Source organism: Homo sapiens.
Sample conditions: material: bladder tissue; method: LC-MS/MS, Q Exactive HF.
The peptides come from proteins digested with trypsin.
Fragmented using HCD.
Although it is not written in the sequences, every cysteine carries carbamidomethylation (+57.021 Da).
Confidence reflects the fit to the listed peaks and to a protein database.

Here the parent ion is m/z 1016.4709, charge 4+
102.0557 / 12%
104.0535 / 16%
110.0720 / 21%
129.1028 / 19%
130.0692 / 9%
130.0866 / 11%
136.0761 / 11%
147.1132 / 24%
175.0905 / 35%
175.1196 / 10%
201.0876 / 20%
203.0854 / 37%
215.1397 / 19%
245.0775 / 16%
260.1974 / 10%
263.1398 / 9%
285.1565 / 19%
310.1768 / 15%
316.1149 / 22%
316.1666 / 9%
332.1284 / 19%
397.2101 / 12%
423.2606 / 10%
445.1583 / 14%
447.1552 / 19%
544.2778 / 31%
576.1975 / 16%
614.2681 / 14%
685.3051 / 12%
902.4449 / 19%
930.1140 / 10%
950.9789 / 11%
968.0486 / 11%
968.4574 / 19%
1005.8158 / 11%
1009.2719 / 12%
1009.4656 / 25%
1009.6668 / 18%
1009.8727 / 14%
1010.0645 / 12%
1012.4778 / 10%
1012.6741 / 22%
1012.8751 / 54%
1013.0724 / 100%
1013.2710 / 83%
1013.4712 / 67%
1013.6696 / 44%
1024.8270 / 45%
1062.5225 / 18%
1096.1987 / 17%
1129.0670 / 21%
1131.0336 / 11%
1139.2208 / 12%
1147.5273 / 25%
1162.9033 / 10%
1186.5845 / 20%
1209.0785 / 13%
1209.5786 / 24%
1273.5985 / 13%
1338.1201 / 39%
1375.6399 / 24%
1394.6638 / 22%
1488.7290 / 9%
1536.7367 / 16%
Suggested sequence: MAEDEAETIGNLIEECGGLEKIEQLQNHENEDIYK isolated at M+1
Confidence in the match: 0.90
Theoretical neutral mass: 4060.8518 Da
Matched intensity: 44%
Cleavages seen: 18 of 34
Organism: Homo sapiens
Observed mass: 4061.854 Da (M+1 peak)
Order not fixed by the main ion series: M1-A2, N11-L12, G17-E20, K21-D32
Fragment ions:
102.0557	imm. E
104.0535	imm. M
110.0720	imm. H
129.1028	y1-H2O+
130.0866	y1-NH3+
136.0761	imm. Y
147.1132	y1+
175.0905	a2+
203.0854	b2+
285.1565	internal IGN
310.1768	y2+
316.1149	internal AED
332.1284	b3+
423.2606	y3+
445.1583	internal AEDE
447.1552	b4+
576.1975	b5+
930.1140	y23+++
950.9789	y15++
1005.8158	y25+++
1024.8270	y26+++
1062.5225	y27+++
1096.1987	y28+++
1129.0670	y19++
1139.2208	y29+++
1162.9033	y30+++
1209.0785	y20++
1209.5786	y20++ isotope
1273.5985	y21++
1338.1201	y22++
1394.6638	y23++
1536.7367	y26++